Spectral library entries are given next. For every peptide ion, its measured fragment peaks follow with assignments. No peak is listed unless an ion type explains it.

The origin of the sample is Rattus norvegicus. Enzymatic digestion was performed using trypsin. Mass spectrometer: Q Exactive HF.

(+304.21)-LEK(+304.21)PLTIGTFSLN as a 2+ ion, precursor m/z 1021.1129
120.08 207 immonium F
305.21 217 intact tag
418.30 236 b1
547.34 222 b2
636.91 149 b6-H2O^2+
693.45 197 b7-H2O^2+
979.64 516 b3
1290.83 985 b6
1403.91 834 b7
1460.93 730 b8
1543.97 494 b9-H2O
1561.98 999 b9
1691.04 356 b10-H2O
1709.05 566 b10
1768.09 163 a11
1778.07 806 b11-H2O
1796.08 815 b11
Confidence: very strong

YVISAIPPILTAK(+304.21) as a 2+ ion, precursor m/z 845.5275
136.08 111 immonium Y
235.14 73 a2
254.15 61 int. ISA-H2O
263.14 120 b2
272.16 51 int. ISA
308.20 43 int. IPP
376.22 41 b3
421.28 49 int. IPPI
445.25 48 b4-H2O
451.32 100 y1
506.30 27 a5
516.28 75 b5-H2O
534.29 59 b5
623.40 160 y3
736.49 139 y4
849.57 42 y5
946.63 140 y6
1025.67 47 y7-H2O
1043.68 999 y7
Confidence: very strong